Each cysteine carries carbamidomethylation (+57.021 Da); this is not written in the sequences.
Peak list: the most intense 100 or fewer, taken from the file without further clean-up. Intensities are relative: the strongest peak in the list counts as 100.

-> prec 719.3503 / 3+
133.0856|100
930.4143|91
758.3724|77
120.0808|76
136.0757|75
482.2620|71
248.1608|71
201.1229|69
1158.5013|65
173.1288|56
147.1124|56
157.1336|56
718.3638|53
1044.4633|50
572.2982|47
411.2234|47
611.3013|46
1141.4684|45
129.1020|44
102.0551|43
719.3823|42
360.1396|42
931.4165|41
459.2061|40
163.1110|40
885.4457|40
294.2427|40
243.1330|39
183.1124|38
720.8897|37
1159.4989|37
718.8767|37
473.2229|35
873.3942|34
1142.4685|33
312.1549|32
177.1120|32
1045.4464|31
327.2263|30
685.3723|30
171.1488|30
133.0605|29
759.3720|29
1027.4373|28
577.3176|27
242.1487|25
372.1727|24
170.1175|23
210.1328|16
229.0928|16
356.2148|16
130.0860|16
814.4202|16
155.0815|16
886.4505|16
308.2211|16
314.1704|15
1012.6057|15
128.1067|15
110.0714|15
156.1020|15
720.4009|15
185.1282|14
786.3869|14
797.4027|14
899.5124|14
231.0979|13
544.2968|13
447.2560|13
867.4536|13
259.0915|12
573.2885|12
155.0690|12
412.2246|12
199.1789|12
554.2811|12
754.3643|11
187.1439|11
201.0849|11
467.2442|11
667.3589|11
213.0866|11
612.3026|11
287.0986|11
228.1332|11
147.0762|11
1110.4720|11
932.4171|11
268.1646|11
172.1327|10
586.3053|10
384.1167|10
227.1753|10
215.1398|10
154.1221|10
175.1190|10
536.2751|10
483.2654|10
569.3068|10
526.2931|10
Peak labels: 147.11 [y1 +K], 248.16 [y2 +T], 411.22 [y3 +Y], 482.26 [y4 +A], 611.30 [y5 +E], 758.37 [y6 +F], 873.39 [y7 +D], 930.41 [y8 +G], 1044.46 [y9 +N], 1158.50 [y10 +N], 201.12 [b2 +VT], 459.21 [b4 +EQ[Deamidated]], 572.30 [b5 +L], 685.37 [b6 +I], 814.42 [b7 +E], 885.45 [b8 +A], 129.10 [y1-H2O], 130.09 [y1-NH3], 1027.44 [y9-NH3], 1141.47 [y10-NH3], 183.11 [b2-H2O], 312.15 [b3-H2O], 554.28 [b5-H2O], 667.36 [b6-H2O], 797.40 [b7-NH3], 867.45 [b8-H2O], 173.13 [a2], 544.30 [a5], 157.13 [AI-CO internal], 185.13 [AI internal], 199.18 [LI-CO internal], 201.08 [EA internal], 213.09 [TE-H2O internal], 215.14 [Q[Deamidated]L-CO internal], 227.18 [LI internal], 228.13 [IN internal], 229.09 [NN internal], 231.10 [TE internal], 243.13 [Q[Deamidated]L internal], 259.09 [EQ[Deamidated] internal], 287.10 [NGD internal], 314.17 [IEA internal], 356.21 [Q[Deamidated]LI internal], 360.14 [TEQ[Deamidated] internal], 372.17 [EQ[Deamidated]L internal], 473.22 [TEQ[Deamidated]L internal], 102.06 [imm(E)], 120.08 [imm(F)], 136.08 [imm(Y)], 412.22 [y3 13C], 483.27 [y4 13C], 612.30 [y5 13C], 759.37 [y6 13C], 886.45 [b8 13C], 931.42 [y8 13C], 932.42 [y8 13C2], 1142.47 [y10-NH3 13C], 1159.50 [y10 13C]
Likeliest peptide: VTEQ[Deamidated]LIEAINNGDFEAYTK
Conf.: confident, 99%
PTMs: deamidation on Q4; Error: -1.4 ppm; Intensity explained: 68%; Bonds covered: 16 of 18; From protein: Calcium/calmodulin-dependent protein kinase type II subunit delta (CAMK2D, Q13557); Location: 353-371; Species: Homo sapiens; Residues the ladder does not order: V1-T2, E3-Q4

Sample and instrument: Sample from Homo sapiens. Recorded for this sample: extract: multidrug inhibitor bead kinase enrichment; method: 2 m monolithic silica-C18 column, Q Exactive. Digestion: trypsin. Fragmentation method: HCD.